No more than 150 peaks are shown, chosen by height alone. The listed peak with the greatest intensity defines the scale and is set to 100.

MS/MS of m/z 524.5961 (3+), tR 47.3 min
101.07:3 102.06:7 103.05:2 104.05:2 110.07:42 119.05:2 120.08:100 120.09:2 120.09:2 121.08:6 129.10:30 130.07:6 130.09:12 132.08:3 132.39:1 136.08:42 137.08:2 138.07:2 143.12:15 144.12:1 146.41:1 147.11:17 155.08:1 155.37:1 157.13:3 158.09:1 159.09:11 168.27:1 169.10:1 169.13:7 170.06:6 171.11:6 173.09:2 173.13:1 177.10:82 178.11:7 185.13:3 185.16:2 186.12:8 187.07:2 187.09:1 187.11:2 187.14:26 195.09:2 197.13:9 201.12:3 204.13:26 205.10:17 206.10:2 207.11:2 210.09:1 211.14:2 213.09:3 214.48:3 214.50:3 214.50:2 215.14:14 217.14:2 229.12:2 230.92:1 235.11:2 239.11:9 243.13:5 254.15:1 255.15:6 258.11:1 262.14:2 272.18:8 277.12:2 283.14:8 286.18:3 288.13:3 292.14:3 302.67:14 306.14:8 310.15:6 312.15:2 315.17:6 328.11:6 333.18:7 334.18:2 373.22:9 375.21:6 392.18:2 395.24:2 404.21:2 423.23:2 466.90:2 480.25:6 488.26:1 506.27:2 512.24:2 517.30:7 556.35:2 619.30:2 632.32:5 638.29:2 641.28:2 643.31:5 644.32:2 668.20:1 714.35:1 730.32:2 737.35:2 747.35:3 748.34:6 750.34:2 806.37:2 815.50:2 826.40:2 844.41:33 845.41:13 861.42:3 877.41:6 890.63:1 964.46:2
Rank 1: GFTLATHPDDLAQ[+0.9840]GK 0.99
Modifications: deamidation on Q13 | Elemental formula: C69H106N18O24 | Monoisotopic mass: 1570.7627 Da | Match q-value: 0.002
Peaks accounted for:
110.07: imm. H
120.08: imm. F
121.08: imm. F iso1
129.10: y1-H2O
130.09: y1-NH3
147.11: y1
155.08: internal AT-H2O
157.13: internal LA-CO
173.09: internal AT
177.10: a2
178.11: a2 iso1
185.13: internal LA
186.12: y2-H2O
187.07: internal Q[+0.9840]G
187.09: b2-H2O
187.11: y2-NH3
187.14: internal TL-CO
197.13: internal TL-H2O
201.12: internal DL-CO
204.13: y2
205.10: b2
206.10: b2 iso1
213.09: internal PD
215.14: internal TL
229.12: internal DL
239.11: internal TH
258.11: internal AQ[+0.9840]G
286.18: internal TLA
288.13: b3-H2O
292.14: internal ATH-H2O
306.14: b3
310.15: internal ATH
315.17: y3-H2O
328.11: internal PDD
333.18: y3
404.21: y4
423.23: internal LATH
512.24: internal PDDLA
517.30: y5
632.32: y6
641.28: internal PDDLAQ[+0.9840]
730.32: y7-NH3
747.35: y7
826.40: y8-H2O
844.41: y8
845.41: y8 iso1

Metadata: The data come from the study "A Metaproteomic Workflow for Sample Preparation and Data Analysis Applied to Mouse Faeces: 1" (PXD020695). Methodological study of metaproteomics on mouse faeces, assessing sample preparation (with or without low speed centrifugation to remove debris) and data analysis strategies such as metagenome-derived versus single-organism databases and one- versus two-step searches. Metaproteome results are compared with metagenome taxonomy and function. Experimental condition: organism: mouse gut metagenome; material: faeces. The protein sample was treated with trypsin for digestion. MS/MS on Q Exactive HF, fragmentation by HCD.